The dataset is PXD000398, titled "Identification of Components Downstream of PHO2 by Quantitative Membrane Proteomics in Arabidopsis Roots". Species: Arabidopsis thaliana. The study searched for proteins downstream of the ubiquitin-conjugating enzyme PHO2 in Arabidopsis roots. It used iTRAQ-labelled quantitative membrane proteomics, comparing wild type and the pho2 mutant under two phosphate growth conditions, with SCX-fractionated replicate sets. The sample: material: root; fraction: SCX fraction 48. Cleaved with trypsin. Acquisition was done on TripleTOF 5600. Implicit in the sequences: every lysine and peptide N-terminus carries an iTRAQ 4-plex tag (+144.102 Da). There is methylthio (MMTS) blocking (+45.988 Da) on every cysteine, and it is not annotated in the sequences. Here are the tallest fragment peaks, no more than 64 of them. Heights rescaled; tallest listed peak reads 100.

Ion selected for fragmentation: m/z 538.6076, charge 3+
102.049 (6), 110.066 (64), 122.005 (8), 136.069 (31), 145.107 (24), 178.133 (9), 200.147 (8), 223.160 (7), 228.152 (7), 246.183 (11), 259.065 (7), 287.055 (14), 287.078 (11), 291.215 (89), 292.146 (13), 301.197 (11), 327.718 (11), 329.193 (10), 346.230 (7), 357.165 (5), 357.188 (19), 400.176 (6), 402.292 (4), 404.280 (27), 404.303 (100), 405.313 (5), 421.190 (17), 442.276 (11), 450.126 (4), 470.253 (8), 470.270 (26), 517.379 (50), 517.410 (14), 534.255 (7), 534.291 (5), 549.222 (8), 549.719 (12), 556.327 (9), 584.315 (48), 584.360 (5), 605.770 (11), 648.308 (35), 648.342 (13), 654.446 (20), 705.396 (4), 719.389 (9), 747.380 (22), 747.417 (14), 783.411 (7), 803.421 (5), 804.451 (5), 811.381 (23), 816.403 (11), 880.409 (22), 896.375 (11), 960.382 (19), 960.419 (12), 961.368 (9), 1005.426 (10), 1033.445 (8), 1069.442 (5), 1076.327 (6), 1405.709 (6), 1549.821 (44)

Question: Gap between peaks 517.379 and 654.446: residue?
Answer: That is a gap of 137.067, so it matches histidine (H) (residue mass 137.059).

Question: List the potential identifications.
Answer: M[Oxidation]ELNYCHILK
Match confidence: very strong, 99%

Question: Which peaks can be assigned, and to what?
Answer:
- 291.215: y1
- 292.146: b1
- 357.188: b2-CH4SO
- 404.303: y2
- 421.190: b2
- 450.126: internal-YCH
- 517.379: y3
- 549.222: b7++
- 584.315: b4-CH4SO
- 605.770: b8++
- 648.308: b4
- 654.446: y4
- 747.380: b5-CH4SO
- 811.381: b5
- 896.375: b6-CH4SO
- 960.382: b6
- 1033.445: b7-CH4SO

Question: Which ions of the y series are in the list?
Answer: y1, y2, y3 and y4.